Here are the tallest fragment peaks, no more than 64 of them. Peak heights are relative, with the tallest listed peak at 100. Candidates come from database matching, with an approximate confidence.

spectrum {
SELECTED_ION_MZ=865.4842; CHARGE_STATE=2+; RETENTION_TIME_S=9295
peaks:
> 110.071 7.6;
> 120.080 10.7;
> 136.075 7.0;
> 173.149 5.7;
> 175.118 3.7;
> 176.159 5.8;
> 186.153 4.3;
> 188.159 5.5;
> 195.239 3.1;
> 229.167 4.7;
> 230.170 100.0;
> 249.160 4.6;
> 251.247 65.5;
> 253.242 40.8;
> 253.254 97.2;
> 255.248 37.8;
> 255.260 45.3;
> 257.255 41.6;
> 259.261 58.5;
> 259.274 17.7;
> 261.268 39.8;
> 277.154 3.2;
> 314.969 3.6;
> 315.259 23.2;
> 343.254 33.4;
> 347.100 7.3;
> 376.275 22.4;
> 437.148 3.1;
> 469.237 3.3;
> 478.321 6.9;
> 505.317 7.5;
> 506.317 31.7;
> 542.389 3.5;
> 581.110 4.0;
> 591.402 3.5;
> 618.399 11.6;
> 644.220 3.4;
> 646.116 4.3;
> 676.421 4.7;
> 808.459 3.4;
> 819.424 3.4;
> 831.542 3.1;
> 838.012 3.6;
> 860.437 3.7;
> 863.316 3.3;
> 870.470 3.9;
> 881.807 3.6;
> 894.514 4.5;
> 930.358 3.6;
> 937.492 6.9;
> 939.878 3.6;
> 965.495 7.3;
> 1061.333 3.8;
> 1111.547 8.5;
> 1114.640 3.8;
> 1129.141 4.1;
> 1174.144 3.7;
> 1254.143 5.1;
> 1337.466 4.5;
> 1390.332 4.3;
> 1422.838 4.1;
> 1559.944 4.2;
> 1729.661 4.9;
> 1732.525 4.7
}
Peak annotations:
| m/z | ion |
|---|---|
| 376.275 | y1 |
| 505.317 | y2 |
| 618.399 | y3 |
| 894.514 | y5 |
| 343.254 | b1 |
| 506.317 | b2 |
| 676.421 | b4 |
| 965.495 | b6 |
| 315.259 | a1 |
| 478.321 | a2 |
| 591.402 | a3 |
| 347.100 | int. GC[Carbamidomethyl]E |
| 437.148 | int. C[Carbamidomethyl]EF |
| 120.080 | imm(F) |
| 136.075 | imm(Y) |
| 230.170 | tag ion |
Putative peptide: [TMT6plex]-LYLGC[Carbamidomethyl]EFLEK[TMT6plex]
Estimated confidence: 0.99
PTMs: a TMT 6/10/11-plex tag on the N-terminus, carbamidomethylation on C5 and a TMT 6/10/11-plex tag on K10
Calculated monoisotopic mass: 1728.9526 Da
Explained intensity: 32%
Bonds covered: 8 of 9
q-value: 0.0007
From protein: Tripartite motif-containing protein 2/3 (MGAL_10B036436, A0A8B6EG28)

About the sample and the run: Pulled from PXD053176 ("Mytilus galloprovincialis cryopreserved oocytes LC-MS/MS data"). organism=Mytilus galloprovincialis. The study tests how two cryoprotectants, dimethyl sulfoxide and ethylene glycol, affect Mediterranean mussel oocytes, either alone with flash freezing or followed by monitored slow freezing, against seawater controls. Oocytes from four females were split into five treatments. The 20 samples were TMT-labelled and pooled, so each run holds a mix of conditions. Sample details: material: oocytes; multiplexed conditions: seawater control, DMSO 1.5 M, ethylene glycol 1.5 M, each cryoprotectant with flash freezing or monitored slow freezing; fraction: 5. The protease used was trypsin. Analysis was carried out on LTQ Orbitrap Elite.